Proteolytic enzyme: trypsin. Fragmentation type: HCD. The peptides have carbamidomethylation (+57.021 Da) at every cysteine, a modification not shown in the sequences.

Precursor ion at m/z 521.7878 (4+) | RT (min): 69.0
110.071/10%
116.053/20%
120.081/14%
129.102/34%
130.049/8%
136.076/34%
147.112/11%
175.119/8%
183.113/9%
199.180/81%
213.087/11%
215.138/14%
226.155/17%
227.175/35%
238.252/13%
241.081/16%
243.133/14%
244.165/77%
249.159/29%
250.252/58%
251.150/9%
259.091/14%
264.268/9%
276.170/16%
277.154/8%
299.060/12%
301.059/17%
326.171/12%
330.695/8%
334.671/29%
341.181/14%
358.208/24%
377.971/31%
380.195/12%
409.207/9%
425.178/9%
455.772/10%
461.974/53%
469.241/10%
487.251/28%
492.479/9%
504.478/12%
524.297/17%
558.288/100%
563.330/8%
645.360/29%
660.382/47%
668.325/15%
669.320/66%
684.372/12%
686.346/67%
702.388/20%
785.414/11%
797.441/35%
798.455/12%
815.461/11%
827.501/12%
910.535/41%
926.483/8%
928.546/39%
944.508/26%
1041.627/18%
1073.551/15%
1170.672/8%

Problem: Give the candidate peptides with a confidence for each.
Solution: LIFKPDLTLEEVQAENPK (confidence 0.99)

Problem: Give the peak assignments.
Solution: 120.081 imm F, 129.102 y1-H2O, 147.112 y1, 199.180 a2, 213.087 int. PD, 215.138 int. LT, 226.155 y2-H2O, 227.175 b2, 241.081 int. EE-H2O, 243.133 int. LE, 244.165 y2, 259.091 int. EE, 276.170 int. FK, 326.171 int. PDL, 334.671 y6-H2O^2, 341.181 y3-NH3, 358.208 y3, 455.772 b8-H2O^2, 469.241 y4-H2O, 487.251 y4, 558.288 y5, 669.320 y6-NH3, 686.346 y6, 785.414 y7, 827.501 b7, 910.535 b8-H2O, 928.546 b8, 1041.627 b9, 1170.672 b10

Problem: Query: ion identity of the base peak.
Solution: The peak at m/z 558.288 comes from y5, that is, the last 5 residues (AENPK), charge 1+.

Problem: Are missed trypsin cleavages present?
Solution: None were missed.